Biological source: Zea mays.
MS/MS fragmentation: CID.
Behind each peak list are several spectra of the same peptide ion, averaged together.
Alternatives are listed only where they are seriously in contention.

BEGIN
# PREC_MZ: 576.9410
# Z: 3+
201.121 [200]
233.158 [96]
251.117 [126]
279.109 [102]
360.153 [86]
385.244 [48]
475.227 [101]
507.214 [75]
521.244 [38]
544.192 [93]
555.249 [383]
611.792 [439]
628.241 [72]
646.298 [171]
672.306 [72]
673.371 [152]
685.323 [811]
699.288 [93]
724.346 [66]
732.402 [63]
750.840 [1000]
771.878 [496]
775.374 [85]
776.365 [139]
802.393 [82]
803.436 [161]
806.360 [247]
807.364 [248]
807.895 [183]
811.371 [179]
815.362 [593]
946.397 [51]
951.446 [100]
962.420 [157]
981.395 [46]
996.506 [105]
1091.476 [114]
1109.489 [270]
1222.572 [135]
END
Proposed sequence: VEMFIFC(+57.02)RPEESGK
Posterior probability: 99%
Alternatives: none in contention
Chemical formula: C76H117N19O23S2
Theoretical neutral mass: 1727.8011 Da
Residues whose order the peaks leave open: P9-K14
What each peak is:
646.298	y6
802.393	y7 +R
962.420	y8 +C(+57.02)
1109.489	y9 +F
555.249	y9^2
1222.572	y10 +I
611.792	y10^2
685.323	y11^2 +F
750.840	y12^2 +M
815.362	y13^2 +E
360.153	b3 +VEM
507.214	b4 +F
1091.476	y9-H2O
806.360	y13-H2O^2
201.121	a2
251.117	internal MF-CO
279.109	internal MF